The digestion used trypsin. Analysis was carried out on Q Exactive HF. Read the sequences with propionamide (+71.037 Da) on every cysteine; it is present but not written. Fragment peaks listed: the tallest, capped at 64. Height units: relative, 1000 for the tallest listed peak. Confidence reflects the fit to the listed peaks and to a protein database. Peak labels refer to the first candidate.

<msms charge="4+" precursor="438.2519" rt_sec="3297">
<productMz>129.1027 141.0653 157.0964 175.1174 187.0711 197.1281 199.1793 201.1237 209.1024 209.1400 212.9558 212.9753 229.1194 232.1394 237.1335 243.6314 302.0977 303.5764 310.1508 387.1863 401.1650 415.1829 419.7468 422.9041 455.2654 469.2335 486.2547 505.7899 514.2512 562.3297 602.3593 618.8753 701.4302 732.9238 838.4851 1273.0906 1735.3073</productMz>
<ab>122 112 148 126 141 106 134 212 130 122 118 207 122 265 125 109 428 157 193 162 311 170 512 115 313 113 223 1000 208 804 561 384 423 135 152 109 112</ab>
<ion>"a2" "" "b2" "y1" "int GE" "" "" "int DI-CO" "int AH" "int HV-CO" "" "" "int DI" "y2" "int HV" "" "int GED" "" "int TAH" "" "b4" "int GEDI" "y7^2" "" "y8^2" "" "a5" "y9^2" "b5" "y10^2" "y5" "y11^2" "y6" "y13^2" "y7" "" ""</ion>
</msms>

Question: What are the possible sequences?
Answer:
1. VGEDILITAHVLKEGR (very strong)

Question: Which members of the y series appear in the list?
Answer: y1, y2, y5, y6, y7, y8, y9, y10, y11 and y13.

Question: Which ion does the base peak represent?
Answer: m/z 505.7899 is labelled y9^2, which refers to the last 9 residues (TAHVLKEGR), charge 2+.

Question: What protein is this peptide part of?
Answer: Acyl-coenzyme A thioesterase 13 (ACOT13, F6QGE6), residues 179 to 194.

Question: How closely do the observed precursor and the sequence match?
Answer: The m/z should be 438.2519 in theory, so the error is 0.0 ppm.